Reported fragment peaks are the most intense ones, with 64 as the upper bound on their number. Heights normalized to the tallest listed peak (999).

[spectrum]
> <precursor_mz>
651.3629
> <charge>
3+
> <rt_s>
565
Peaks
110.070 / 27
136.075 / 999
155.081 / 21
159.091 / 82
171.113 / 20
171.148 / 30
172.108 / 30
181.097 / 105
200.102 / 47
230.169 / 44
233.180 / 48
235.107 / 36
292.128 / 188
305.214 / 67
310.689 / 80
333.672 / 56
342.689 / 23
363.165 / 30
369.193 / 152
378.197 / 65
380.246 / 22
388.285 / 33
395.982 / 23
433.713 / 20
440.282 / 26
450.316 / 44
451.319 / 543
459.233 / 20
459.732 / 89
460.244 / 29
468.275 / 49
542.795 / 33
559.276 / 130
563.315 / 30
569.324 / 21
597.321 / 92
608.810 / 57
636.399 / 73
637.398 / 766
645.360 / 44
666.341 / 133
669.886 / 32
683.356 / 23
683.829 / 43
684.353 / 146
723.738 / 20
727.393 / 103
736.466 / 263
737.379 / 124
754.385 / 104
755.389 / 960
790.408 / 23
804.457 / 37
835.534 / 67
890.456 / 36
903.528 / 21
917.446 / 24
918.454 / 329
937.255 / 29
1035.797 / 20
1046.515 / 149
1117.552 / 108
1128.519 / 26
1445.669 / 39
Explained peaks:
451.319  y1
637.398  y2
736.466  y3
835.534  y4
468.275  b1
597.321  b2
684.353  b3
755.389  b4
918.454  b5
1046.515  b6
1117.552  b7
310.689  y2-NH3^2+
666.341  b3-H2O
737.379  b4-H2O
440.282  a1
569.324  a2
727.393  a4
890.456  a5
645.360  precursor-H2O^3+
171.113  internal AV
172.108  internal QA-CO
200.102  internal QA
235.107  internal AY
292.128  internal YQ
363.165  internal AYQ
136.075  imm Y
159.091  imm W
305.214  whole tag
Proposed sequence: (+304.21)-YESAYQAVVWK(+304.21)
Reliability: confident
Calculated monoisotopic mass: 1951.0700 Da
Mass error: -1.6 ppm
Explained intensity: 77%
Cleavages seen: 10 of 10
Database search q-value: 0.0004
From protein: Stonin-1 (STON1, Q9Y6Q2)
Position in protein: 624-634
Stretches of unproven order: none

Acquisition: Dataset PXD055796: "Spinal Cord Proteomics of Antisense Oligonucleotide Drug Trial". The analysed material came from Homo sapiens. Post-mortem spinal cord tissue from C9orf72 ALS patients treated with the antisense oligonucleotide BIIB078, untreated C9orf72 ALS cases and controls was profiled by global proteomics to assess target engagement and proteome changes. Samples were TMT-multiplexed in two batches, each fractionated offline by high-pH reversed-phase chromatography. The digest was prepared with trypsin. Fragmentation was carried out by HCD, with Orbitrap Astral as the instrument.